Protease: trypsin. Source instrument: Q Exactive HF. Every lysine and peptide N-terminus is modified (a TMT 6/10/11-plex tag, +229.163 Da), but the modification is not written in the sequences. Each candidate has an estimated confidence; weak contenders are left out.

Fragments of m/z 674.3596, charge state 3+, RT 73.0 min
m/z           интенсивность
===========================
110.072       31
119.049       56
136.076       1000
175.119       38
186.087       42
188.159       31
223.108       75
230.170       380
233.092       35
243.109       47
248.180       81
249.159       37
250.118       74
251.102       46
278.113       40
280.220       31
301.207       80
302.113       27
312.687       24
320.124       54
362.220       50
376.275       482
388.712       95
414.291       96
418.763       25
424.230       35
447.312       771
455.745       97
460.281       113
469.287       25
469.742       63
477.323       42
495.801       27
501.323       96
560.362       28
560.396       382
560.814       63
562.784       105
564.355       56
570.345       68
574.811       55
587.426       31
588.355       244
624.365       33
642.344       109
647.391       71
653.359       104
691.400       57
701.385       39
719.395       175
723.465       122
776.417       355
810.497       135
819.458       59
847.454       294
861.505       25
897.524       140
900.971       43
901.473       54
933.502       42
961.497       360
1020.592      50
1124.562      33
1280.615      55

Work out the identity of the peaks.
376.275 y1 | 447.312 y2 | 560.396 y3 | 723.465 y4 | 810.497 y5 | 897.524 y6 | 301.207 b1 | 414.291 b2 | 501.323 b3 | 588.355 b4 | 719.395 b5 | 776.417 b6 | 847.454 b7 | 961.497 b8 | 1124.562 b9 | 570.345 b4-18 | 701.385 b5-18 | 1280.615 b11-18 | 560.362 a4 | 691.400 a5 | 819.458 a7 | 933.502 a8 | 186.087 int AN | 223.108 int YS-28 | 233.092 int YS-18 | 243.109 int GAN | 250.118 int NY-28 | 251.102 int YS | 278.113 int NY | 136.076 imm Y | 230.170 tag ion

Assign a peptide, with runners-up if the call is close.
ALSSMGANYSSYLAK
Match probability: 99%

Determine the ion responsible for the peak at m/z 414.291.
m/z 414.291 is due to b2, that is, the first 2 residues (AL), charge 1+.

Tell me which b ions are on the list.
b1, b2, b3, b4, b5, b6, b7, b8 and b9.